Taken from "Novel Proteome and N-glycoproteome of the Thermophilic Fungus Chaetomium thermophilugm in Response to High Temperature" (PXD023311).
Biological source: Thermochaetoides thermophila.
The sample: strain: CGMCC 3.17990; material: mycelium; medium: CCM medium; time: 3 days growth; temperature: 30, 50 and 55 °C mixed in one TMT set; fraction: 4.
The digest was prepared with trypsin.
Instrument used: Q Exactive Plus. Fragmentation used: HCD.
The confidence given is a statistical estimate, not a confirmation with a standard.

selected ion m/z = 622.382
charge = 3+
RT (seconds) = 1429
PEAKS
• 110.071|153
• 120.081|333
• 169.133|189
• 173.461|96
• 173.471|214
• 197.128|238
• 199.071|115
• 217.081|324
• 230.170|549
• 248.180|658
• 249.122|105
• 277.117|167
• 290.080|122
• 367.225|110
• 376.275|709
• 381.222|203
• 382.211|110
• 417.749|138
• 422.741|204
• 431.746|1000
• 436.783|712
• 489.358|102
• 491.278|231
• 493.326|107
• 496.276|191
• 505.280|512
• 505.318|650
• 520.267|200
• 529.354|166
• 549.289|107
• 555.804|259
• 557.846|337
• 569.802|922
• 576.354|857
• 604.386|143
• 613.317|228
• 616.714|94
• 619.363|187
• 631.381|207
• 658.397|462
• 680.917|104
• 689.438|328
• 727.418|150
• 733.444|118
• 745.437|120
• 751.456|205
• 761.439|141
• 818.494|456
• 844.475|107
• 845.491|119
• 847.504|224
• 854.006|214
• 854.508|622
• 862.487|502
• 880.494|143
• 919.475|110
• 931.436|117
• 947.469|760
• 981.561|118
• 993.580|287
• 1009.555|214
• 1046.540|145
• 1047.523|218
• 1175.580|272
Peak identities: y1+ (376.28); y2+ (505.32); y3+ (604.39); y4+ (751.46); y5+ (880.49); y6+ (993.58); b3++ (436.78); b4++ (493.33); b5++ (557.85); b6++ (631.38); b7++ (680.92); b8++ (745.44); y4-H2O+ (733.44); y4-H2O++ (367.23); y5-H2O+ (862.49); y5-H2O++ (431.75); immonium F (120.08); intact tag (230.17)
Putative IDs: {"[TMT6plex]-LK[TMT6plex]D[Carbamidomethyl]IEFVEK[TMT6plex]": "likely, 75%"}
Observed mass: 1864.124 Da